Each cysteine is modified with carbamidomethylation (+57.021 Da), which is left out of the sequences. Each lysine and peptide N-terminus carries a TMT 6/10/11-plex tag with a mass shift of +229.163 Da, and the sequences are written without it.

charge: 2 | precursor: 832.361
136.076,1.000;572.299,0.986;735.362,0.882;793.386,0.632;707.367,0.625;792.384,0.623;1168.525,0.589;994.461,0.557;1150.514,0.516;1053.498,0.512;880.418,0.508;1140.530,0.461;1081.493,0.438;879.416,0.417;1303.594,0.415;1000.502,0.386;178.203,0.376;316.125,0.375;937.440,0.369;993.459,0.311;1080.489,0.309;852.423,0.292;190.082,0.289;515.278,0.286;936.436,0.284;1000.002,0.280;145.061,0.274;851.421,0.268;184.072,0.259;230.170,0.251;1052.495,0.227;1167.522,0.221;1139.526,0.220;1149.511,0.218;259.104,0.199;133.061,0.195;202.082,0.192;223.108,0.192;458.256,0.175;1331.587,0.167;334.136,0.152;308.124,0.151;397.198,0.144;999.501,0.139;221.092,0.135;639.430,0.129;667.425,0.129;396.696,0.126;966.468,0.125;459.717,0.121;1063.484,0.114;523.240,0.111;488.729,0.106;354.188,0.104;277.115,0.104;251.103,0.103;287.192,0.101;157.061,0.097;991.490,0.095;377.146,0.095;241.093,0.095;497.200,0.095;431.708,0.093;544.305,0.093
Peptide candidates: {"GGGGGGYGSGGSSYGSGGG": "99%"}
PTMs: only the fixed ones
Chemical formula: C64[13C]4H99N20[15N]O28
Calculated mass: 1662.7073 Da
Matched intensity: 56%
From protein: Keratin, type II cytoskeletal 1 (KRT1, P04264)
Species: Homo sapiens
Stretches of unproven order: none
Fragment ions:
136.076,1.000 imm Y;572.299,0.986 b6;735.362,0.882 b7;793.386,0.632 b8 M+1;707.367,0.625 a7;792.384,0.623 b8;1168.525,0.589 n/a;994.461,0.557 n/a;1150.514,0.516 n/a;1053.498,0.512 n/a;880.418,0.508 n/a;1140.530,0.461 n/a;1081.493,0.438 n/a;879.416,0.417 b9;1303.594,0.415 n/a;1000.502,0.386 n/a;178.203,0.376 n/a;316.125,0.375 y5-H2O;937.440,0.369 n/a;993.459,0.311 b11;1080.489,0.309 b12;852.423,0.292 a9 M+1;190.082,0.289 y3;515.278,0.286 b5;936.436,0.284 b10;1000.002,0.280 n/a;145.061,0.274 n/a;851.421,0.268 a9;184.072,0.259 GSG-H2O internal;230.170,0.251 whole tag;1052.495,0.227 a12;1167.522,0.221 b13;1139.526,0.220 a13;1149.511,0.218 b13-H2O;259.104,0.199 y4-H2O;133.061,0.195 y2;202.082,0.192 GSG internal;223.108,0.192 n/a;458.256,0.175 b4;1331.587,0.167 n/a;334.136,0.152 y5;308.124,0.151 YGS internal;397.198,0.144 n/a;999.501,0.139 n/a;221.092,0.135 n/a;639.430,0.129 n/a;667.425,0.129 n/a;396.696,0.126 n/a;966.468,0.125 n/a;459.717,0.121 n/a;1063.484,0.114 n/a;523.240,0.111 n/a;488.729,0.106 n/a;354.188,0.104 n/a;277.115,0.104 y4;251.103,0.103 n/a;287.192,0.101 b1;157.061,0.097 n/a;991.490,0.095 n/a;377.146,0.095 n/a;241.093,0.095 n/a;497.200,0.095 y6;431.708,0.093 n/a;544.305,0.093 a6

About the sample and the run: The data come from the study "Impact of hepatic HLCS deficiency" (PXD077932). Source organism: Mus musculus. Sample details: run type: fraction series; material: liver; genotype: Hlcs floxed; time: 24 h fasted; tmt mix: eGFP-injected control and iCre-injected Hlcs liver knockout; fraction: 4. Protease used: trypsin. The mass spectrometer used was Orbitrap Fusion Lumos, with HCD as the fragmentation method.